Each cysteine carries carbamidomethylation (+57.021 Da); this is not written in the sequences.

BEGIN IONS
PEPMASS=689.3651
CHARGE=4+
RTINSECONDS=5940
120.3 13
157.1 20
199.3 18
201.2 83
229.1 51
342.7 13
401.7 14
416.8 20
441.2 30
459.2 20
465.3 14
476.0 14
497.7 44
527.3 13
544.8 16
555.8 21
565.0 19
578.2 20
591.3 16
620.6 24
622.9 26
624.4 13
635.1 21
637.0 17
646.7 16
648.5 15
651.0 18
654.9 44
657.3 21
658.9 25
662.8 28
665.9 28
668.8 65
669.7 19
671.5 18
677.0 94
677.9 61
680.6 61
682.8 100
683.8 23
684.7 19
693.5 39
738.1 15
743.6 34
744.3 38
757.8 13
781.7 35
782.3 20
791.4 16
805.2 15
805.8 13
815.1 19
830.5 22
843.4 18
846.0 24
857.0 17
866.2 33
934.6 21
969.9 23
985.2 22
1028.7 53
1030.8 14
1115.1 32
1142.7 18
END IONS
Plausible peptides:
- DLLAIFITHAHEDHIGAISELWPR - 0.90
Mods: none; Chemical formula: C127H192N34O35; Theoretical neutral mass: 2753.4289 Da; Precursor error: +0.9 ppm; Share of listed intensity explained: 21%; Backbone bonds with an ion: 8 of 23; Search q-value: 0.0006; Neutral mass: 2753.431 Da
Ions assigned: imm F 120.3, y1-H2O 157.1, a2 201.2, b2 229.1, y20^3 781.7, y21^3 805.2, y14^2 830.5, y15^2 866.2, y16^2 934.6, y9 1028.7, y19^2 1115.1

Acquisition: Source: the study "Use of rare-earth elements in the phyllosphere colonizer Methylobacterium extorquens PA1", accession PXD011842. Sample from Methylorubrum extorquens PA1. The sample: strain: PA1; material: bacterial cells; setting: in planta (Arabidopsis thaliana phyllosphere). Proteins were proteolysed with trypsin. Instrument and fragmentation method: Orbitrap Fusion, HCD. The fragment scans are low resolution (about ±0.5 m/z).